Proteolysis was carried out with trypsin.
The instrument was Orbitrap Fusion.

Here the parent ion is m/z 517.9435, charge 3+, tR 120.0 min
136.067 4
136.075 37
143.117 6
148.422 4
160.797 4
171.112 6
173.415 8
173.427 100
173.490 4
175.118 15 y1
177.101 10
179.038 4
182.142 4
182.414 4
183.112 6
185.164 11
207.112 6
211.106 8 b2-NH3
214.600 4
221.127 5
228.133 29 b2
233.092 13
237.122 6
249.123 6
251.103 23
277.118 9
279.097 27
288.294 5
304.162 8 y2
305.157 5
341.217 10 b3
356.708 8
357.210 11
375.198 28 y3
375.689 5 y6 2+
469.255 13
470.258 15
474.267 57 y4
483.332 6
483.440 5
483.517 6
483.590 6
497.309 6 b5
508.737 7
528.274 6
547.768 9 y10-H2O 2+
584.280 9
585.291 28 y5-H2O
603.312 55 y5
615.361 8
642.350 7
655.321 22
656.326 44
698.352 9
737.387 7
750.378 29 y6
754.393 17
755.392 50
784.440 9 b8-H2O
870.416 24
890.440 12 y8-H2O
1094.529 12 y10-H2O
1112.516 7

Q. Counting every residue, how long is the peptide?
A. Length: 14 residues.

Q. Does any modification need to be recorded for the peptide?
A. No, none.

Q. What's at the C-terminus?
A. R (arginine).

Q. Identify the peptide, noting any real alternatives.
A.
#1 VQLVGFGTFEVAER (0.99)